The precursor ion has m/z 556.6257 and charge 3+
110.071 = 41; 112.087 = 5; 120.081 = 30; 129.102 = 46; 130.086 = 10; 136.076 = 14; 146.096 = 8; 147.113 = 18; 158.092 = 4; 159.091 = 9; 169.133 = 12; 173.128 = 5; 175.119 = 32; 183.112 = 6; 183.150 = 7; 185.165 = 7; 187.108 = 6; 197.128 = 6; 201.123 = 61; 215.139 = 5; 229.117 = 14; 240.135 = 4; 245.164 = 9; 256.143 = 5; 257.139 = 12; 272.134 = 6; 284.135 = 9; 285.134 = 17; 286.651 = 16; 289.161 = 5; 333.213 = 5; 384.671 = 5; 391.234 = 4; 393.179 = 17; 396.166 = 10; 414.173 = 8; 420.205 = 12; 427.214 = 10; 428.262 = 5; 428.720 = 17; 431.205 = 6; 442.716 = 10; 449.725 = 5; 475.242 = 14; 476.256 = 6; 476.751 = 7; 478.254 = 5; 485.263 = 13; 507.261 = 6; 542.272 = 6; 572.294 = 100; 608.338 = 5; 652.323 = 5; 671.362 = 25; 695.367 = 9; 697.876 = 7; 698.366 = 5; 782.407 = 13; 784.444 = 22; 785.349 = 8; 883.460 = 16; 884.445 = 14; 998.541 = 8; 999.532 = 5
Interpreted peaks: immonium H (110.07) | immonium R-NH3 (112.09) | immonium F (120.08) | y1-NH3 (158.09) | immonium W (159.09) | internal VP-CO (169.13) | y1 (175.12) | internal VP (197.13) | a2 (257.14) | y2-NH3 (272.13) | b2 (285.13) | y4(2+) (286.65) | y2 (289.16) | b6-NH3(2+) (384.67) | b6(2+) (393.18) | b3-H2O (396.17) | b3 (414.17) | b7(2+) (442.72) | y3 (475.24) | b4 (542.27) | y4 (572.29) | b5-H2O (652.32) | y5 (671.36) | y6 (784.44) | b6 (785.35) | y8 (998.54)
Rank 1: HFEKQDVLVPWNR
Match confidence: near certain, 99%
PTMs: none; Formula: C77H114N22O20; Calculated monoisotopic mass: 1666.8580 Da; Share of listed intensity explained: 51%

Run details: Peptides were fragmented with HCD. The peptides are synthetic standards.